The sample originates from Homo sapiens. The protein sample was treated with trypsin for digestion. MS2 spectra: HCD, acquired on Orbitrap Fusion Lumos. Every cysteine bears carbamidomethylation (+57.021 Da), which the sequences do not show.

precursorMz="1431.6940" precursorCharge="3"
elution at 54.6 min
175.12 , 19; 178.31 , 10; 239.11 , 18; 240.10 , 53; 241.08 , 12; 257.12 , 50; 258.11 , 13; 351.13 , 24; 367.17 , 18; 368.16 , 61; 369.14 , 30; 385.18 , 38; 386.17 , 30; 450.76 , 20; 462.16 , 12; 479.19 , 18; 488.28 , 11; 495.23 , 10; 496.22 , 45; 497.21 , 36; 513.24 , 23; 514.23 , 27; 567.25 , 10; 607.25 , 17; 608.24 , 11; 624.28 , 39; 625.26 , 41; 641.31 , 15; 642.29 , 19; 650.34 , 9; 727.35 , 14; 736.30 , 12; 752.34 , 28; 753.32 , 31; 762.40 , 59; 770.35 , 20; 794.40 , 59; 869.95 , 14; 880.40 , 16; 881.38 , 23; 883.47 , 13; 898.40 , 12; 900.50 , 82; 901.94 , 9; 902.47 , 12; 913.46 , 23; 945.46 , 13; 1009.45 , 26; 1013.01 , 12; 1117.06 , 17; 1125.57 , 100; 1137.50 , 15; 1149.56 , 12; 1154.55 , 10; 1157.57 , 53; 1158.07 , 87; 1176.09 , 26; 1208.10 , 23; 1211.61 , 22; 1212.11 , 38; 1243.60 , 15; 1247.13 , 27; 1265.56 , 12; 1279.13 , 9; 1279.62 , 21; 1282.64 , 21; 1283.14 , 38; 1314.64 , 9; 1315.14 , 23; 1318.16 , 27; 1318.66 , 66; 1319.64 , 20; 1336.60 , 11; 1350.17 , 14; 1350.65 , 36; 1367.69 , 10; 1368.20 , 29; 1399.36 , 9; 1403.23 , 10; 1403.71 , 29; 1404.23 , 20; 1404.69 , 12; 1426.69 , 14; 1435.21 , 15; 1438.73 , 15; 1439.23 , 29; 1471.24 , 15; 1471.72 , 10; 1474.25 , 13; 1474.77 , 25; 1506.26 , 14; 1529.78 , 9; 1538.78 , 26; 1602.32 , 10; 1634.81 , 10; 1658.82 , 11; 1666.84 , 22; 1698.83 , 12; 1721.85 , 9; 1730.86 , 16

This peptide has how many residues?
Peptide length = 39 residues.

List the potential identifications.
1. QEQQQQQQQQAAAVAAAATPQAQSSQPQSM(ox)LDQQRELAR - 99%

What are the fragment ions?
175.12: y1 | 240.10: b2-H2O | 241.08: b2-NH3 | 257.12: internal-QQ | 258.11: b2 | 368.16: b3-H2O | 369.14: b3-NH3 | 385.18: internal-QQQ | 386.17: b3 | 450.76: y7 2+ | 488.28: y4 | 496.22: b4-H2O | 497.21: b4-NH3 | 513.24: internal-QQQQ | 514.23: b4 | 624.28: b5-H2O | 625.26: b5-NH3 | 642.29: b5 | 752.34: b6-H2O | 753.32: b6-NH3 | 762.40: y13-CH4SO 2+ | 770.35: b6 | 794.40: y13 2+ | 869.95: y15-CH4SO 2+ | 880.40: b7-H2O | 881.38: b7-NH3 | 883.47: y7-NH3 | 898.40: b7 | 900.50: y7 | 901.94: y15 2+ | 913.46: y16-CH4SO 2+ | 945.46: y16 2+ | 1009.45: b8-NH3 | 1125.57: y20-CH4SO 2+ | 1137.50: b9-NH3 | 1157.57: y20 2+ | 1158.07: y20 2+ 13C | 1176.09: y21-CH4SO 2+ | 1208.10: y21 2+ | 1211.61: y22-CH4SO 2+ | 1212.11: y22-CH4SO 2+ 13C | 1243.60: y22 2+ | 1247.13: y23-CH4SO 2+ | 1265.56: b10-NH3 | 1279.13: y23 2+ | 1279.62: y23 2+ 13C | 1314.64: y24 2+ | 1315.14: y24 2+ 13C | 1318.16: y25-CH4SO 2+ | 1318.66: y25-CH4SO 2+ 13C | 1336.60: b11-NH3 | 1350.17: y25 2+ | 1403.23: y27-CH4SO 2+ | 1426.69: y27-NH3 2+ | 1435.21: y27 2+ | 1474.25: y29-CH4SO 2+ | 1474.77: y29-CH4SO 2+ 13C | 1506.26: y29 2+ | 1698.83: y14-NH3

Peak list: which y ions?
y1, y4, y7, y13, y15, y16, y20, y21, y22, y23, y24, y25, y27 and y29.

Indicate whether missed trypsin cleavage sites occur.
Missed cleavage count: 1; located after R35.